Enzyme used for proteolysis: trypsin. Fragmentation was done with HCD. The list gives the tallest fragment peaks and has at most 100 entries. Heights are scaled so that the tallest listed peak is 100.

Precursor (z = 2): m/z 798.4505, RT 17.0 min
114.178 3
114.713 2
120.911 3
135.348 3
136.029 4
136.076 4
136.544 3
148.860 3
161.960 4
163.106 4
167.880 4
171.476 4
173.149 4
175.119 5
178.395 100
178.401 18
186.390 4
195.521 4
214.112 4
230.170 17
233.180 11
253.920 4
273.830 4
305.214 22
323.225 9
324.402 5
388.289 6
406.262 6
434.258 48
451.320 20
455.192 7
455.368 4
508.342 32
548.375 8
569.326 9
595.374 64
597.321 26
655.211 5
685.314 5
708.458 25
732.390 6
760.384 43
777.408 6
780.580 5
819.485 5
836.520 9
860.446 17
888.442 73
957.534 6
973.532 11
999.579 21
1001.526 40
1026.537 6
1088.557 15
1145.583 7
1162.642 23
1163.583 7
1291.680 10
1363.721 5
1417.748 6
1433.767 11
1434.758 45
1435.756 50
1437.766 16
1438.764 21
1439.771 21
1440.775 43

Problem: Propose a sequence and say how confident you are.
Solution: [+304.2071]-EYYQISGK[+304.2071] (99%)

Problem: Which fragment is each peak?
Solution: 136.076 (imm(Y)), 305.214 (intact tag), 406.262 (a1), 434.258 (b1), 451.320 (y1), 455.192 (YYQ internal), 508.342 (y2), 569.326 (a2), 595.374 (y3), 597.321 (b2), 708.458 (y4), 732.390 (a3), 760.384 (b3), 819.485 (y5-NH3), 836.520 (y5), 860.446 (a4), 888.442 (b4), 973.532 (a5), 999.579 (y6), 1001.526 (b5), 1088.557 (b6), 1145.583 (b7), 1162.642 (y7)

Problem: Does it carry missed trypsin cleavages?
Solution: None were missed.

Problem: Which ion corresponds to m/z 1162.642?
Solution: It is y7 at m/z 1162.642: the last 7 residues (YYQISGK), charge 1+.

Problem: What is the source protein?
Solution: Oxysterol-binding protein homolog 7 (OSH7, P38755), residues 277 to 284.